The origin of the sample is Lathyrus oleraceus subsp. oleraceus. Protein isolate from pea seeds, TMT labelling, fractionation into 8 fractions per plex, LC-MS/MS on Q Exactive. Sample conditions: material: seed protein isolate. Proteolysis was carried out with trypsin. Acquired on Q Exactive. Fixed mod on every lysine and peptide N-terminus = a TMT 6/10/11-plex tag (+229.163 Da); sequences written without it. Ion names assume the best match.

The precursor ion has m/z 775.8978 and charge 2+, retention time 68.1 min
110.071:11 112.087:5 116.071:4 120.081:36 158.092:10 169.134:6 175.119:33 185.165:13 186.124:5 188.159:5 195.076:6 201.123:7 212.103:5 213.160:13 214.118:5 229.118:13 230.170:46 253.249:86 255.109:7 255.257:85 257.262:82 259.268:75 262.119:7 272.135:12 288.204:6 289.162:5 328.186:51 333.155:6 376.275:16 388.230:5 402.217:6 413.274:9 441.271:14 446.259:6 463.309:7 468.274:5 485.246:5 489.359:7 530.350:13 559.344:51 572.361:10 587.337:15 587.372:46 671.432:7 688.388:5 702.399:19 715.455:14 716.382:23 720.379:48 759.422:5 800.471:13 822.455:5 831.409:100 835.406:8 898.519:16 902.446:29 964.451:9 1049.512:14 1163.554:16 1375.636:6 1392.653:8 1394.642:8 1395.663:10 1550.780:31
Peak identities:
mz,ion
831.409,b5
559.344,a3
720.379,y6
230.170,intact tag
120.081,imm F
175.119,y1
1550.780,p
902.446,b6
716.382,b4
1163.554,b8
587.337,b3
1049.512,b7
272.135,y2-17
158.092,y1-17
964.451,y8
835.406,y7
333.155,int AFN
446.259,a2
485.246,y4-17
289.162,y2
112.087,imm R-17
688.388,a4
388.230,y3
Candidates: {"D[Dehydrated]FLEDAFNVNR": "strong, 85%"}
Modifications: dehydration on D1
Chemical formula: C67[13C]4H104N17[15N]O21
Share of listed intensity explained: 41%
Backbone bonds with an ion: 8 of 10
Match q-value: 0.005
Precursor neutral mass: 1549.781 Da